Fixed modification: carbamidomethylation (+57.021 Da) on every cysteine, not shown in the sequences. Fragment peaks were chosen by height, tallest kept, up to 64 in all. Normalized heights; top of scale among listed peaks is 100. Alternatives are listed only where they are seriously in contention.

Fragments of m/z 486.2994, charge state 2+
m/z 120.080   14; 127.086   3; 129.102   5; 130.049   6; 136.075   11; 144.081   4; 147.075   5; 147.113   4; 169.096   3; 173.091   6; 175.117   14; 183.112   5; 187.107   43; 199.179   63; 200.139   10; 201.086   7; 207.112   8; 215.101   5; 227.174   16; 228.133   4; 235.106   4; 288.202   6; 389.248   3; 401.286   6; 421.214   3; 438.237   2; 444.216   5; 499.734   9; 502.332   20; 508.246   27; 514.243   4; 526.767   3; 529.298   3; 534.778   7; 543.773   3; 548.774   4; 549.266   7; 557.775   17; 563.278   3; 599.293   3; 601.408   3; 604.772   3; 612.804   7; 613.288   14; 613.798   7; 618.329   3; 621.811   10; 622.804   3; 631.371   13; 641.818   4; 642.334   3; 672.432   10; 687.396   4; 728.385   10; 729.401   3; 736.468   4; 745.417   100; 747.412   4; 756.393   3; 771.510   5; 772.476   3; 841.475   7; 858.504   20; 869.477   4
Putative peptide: LLNETLLR
Certainty: 99%
Mods: none | Molecular formula: C43H78N12O13 | Mass error: +3.2 ppm | Share of listed intensity explained: 46% | Cleavages seen: 7 of 7 | Taxon: Caenorhabditis elegans
Assigned peaks:
m/z 120.080   14 <unassigned>; 127.086   3 <unassigned>; 129.102   5 <unassigned>; 130.049   6 <unassigned>; 136.075   11 <unassigned>; 144.081   4 <unassigned>; 147.075   5 <unassigned>; 147.113   4 <unassigned>; 169.096   3 <unassigned>; 173.091   6 <unassigned>; 175.117   14 <y1+>; 183.112   5 <unassigned>; 187.107   43 <unassigned>; 199.179   63 <a2+>; 200.139   10 <int. LN-CO>; 201.086   7 <unassigned>; 207.112   8 <unassigned>; 215.101   5 <unassigned>; 227.174   16 <b2+>; 228.133   4 <int. LN>; 235.106   4 <unassigned>; 288.202   6 <y2+>; 389.248   3 <unassigned>; 401.286   6 <y3+>; 421.214   3 <unassigned>; 438.237   2 <unassigned>; 444.216   5 <unassigned>; 499.734   9 <unassigned>; 502.332   20 <y4+>; 508.246   27 <unassigned>; 514.243   4 <unassigned>; 526.767   3 <unassigned>; 529.298   3 <unassigned>; 534.778   7 <unassigned>; 543.773   3 <unassigned>; 548.774   4 <unassigned>; 549.266   7 <unassigned>; 557.775   17 <unassigned>; 563.278   3 <unassigned>; 599.293   3 <unassigned>; 601.408   3 <unassigned>; 604.772   3 <unassigned>; 612.804   7 <unassigned>; 613.288   14 <unassigned>; 613.798   7 <unassigned>; 618.329   3 <unassigned>; 621.811   10 <unassigned>; 622.804   3 <unassigned>; 631.371   13 <y5+>; 641.818   4 <unassigned>; 642.334   3 <unassigned>; 672.432   10 <unassigned>; 687.396   4 <unassigned>; 728.385   10 <y6-NH3+>; 729.401   3 <unassigned>; 736.468   4 <unassigned>; 745.417   100 <y6+>; 747.412   4 <unassigned>; 756.393   3 <unassigned>; 771.510   5 <unassigned>; 772.476   3 <unassigned>; 841.475   7 <y7-NH3+>; 858.504   20 <y7+>; 869.477   4 <unassigned>

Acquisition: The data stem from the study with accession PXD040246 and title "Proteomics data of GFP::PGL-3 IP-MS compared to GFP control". The sample derives from Caenorhabditis elegans. Conditions of this sample: material: embryos; treatment: heat stress (26 °C); extract: GFP-Trap immunoprecipitation. Proteins were proteolysed with trypsin. Spectra were recorded on Orbitrap Exploris 480 using HCD fragmentation.